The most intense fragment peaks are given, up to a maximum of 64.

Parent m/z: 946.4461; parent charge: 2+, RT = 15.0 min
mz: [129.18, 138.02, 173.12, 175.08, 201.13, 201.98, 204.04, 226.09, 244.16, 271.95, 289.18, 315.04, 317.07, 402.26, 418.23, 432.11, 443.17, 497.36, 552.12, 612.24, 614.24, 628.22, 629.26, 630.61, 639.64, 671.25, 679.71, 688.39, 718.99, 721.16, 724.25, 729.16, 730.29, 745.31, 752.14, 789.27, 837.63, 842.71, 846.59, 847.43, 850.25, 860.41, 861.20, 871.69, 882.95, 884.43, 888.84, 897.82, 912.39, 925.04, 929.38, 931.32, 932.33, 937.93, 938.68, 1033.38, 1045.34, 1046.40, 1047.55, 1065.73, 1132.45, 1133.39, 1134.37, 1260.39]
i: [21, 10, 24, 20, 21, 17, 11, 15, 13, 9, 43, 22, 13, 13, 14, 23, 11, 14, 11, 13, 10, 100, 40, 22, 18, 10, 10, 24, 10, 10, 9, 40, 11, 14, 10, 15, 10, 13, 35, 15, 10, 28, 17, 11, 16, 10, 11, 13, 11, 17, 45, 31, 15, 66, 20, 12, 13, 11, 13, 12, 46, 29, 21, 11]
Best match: SINSDDKSNAMTPLENR, 0.99
Molecular formula: C75H126N24O31S
Explained intensity: 49%
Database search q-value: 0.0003
Protein match: Regulatory protein zeste (Dmel\CG15107, A0A0B4KFV4)
Protein's organism: Drosophila melanogaster
Observed mass: 1890.878 Da
Peak identities: [(175.08, "y1"), (289.18, "y2"), (418.23, "y3"), (628.22, "y5"), (729.16, "y6"), (860.41, "y7"), (931.32, "y8"), (1045.34, "y9"), (1132.45, "y10"), (1260.39, "y11"), (688.39, "y12^2"), (789.27, "y14^2"), (846.59, "y15^2"), (201.13, "b2"), (315.04, "b3"), (402.26, "b4"), (614.24, "b6-H2O"), (173.12, "a2"), (629.26, "y5+i"), (730.29, "y6+i"), (932.33, "y8+i"), (1046.40, "y9+i"), (1133.39, "y10+i")]

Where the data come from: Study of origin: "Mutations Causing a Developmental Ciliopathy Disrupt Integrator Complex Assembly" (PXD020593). Organisms in this study: Drosophila melanogaster and Homo sapiens. Conditions of this sample: strain: S2. Digestion was done with trypsin. The instrument in this experiment was Orbitrap Fusion. MS2 resolution: low (0.5 m/z tolerance).